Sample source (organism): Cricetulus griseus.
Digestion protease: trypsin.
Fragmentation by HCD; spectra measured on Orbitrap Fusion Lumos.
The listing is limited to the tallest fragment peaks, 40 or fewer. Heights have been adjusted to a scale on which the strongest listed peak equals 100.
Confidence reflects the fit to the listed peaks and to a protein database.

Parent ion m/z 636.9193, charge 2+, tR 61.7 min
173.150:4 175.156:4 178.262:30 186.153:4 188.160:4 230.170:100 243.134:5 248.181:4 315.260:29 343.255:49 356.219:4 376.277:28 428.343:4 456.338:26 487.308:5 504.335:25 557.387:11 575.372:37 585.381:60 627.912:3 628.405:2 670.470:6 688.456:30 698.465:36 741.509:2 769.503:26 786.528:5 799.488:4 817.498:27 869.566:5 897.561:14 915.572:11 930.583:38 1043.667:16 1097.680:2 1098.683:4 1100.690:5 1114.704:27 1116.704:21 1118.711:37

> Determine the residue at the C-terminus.
K, lysine.

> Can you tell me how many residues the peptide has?
Peptide length = 7 residues.

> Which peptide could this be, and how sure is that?
(tmt)-LLELAQK(tmt)
How sure: almost certain, 99%

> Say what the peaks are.
376.28: y1; 504.34: y2; 575.37: y3; 688.46: y4; 817.50: y5; 930.58: y6; 343.26: b1; 456.34: b2; 585.38: b3; 698.47: b4; 769.50: b5; 897.56: b6; 487.31: y2-NH3; 799.49: y5-H2O; 315.26: a1; 428.34: a2; 557.39: a3; 670.47: a4; 741.51: a5; 869.57: a6; 627.91: parent-H2O++; 628.41: parent-NH3++; 243.13: int. LE; 356.22: int. LEL; 230.17: intact tag

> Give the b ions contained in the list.
b1, b2, b3, b4, b5 and b6.

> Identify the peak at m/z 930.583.
m/z 930.583 is assigned as y6, that is, the last 6 residues (LELAQK), charge 1+.

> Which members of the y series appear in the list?
y1, y2, y3, y4, y5 and y6.

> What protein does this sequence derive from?
Solute carrier family 26 member 6-like protein (H671_4g13293, A0A061I4F6), residues 1094 to 1100; the same sequence is also encoded elsewhere (other genes: 2).